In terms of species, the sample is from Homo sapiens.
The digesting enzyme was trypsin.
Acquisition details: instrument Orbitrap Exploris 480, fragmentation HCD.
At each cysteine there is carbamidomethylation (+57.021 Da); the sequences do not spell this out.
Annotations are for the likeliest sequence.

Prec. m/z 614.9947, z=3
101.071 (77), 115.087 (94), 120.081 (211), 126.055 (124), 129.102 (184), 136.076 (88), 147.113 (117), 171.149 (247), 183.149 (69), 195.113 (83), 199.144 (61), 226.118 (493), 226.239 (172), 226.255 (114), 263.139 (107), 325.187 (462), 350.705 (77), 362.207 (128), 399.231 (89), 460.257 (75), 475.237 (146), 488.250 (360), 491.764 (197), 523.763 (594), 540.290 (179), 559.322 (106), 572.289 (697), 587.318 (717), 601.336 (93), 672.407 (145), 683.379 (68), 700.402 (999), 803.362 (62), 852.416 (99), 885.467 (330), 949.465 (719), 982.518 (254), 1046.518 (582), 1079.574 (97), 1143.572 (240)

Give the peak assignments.
y1+ +K 147.113
y7+ 852.416
y8+ +P 949.465
y8++ 475.237
y9+ +P 1046.518
y9++ 523.763
y10+ +P 1143.572
y10++ 572.289
b2+ +PQ 226.118
b3+ +V 325.187
b4+ +Y 488.250
b5+ +V 587.318
b6+ +L 700.402
y1-H2O+ 129.102
y8-CH4SO+ 885.467
y9-CH4SO+ 982.518
y9-CH4SO++ 491.764
y10-CH4SO+ 1079.574
y10-CH4SO++ 540.290
b6-NH3+ 683.379
a4+ 460.257
a5+ 559.322
a6+ 672.407
int. PP 195.113
int. VY 263.139
int. VYV 362.207
imm. Q 101.071
imm. Y 136.076

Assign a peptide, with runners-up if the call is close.
  PQVYVLPPPAEEM(ox)TKK	0.95

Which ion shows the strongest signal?
m/z 700.402 is labelled b6+, which refers to the first 6 residues (PQVYVL), charge 1+.

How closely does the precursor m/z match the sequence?
m/z calculated: 614.9939. Resulting error: +1.4 ppm.

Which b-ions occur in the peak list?
b2, b3, b4, b5 and b6.

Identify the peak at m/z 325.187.
m/z 325.187 represents b3+, namely the first 3 residues (PQV), charge 1+.